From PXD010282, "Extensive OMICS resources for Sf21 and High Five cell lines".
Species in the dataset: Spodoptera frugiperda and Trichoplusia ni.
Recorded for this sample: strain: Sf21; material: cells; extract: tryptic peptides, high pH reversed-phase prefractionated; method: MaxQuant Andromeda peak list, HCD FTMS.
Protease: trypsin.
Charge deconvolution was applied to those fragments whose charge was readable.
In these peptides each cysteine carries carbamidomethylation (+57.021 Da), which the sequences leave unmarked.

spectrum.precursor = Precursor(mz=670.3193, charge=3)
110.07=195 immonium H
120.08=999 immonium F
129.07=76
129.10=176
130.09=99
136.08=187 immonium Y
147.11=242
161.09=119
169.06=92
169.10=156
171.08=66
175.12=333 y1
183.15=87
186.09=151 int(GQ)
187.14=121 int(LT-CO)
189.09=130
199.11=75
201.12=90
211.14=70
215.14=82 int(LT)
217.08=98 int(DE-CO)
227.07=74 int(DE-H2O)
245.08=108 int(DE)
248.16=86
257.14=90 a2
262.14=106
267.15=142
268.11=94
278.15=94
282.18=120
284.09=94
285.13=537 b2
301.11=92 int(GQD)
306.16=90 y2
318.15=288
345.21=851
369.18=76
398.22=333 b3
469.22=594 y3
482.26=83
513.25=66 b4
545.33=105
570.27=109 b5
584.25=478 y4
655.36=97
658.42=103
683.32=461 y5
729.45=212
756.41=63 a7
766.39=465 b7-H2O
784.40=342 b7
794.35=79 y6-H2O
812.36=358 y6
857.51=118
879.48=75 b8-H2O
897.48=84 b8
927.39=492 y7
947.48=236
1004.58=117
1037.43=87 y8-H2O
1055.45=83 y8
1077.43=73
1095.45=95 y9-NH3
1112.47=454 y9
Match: FHIN(+0.98)GLTIGQDEVDYMR
Confidence in the match: secure
PTMs: deamidation on N4
Formula: C88H133N23O29S
Calculated monoisotopic mass: 2007.9360 Da
Precursor mass error: +0.0 ppm
Bond coverage: 14 of 16
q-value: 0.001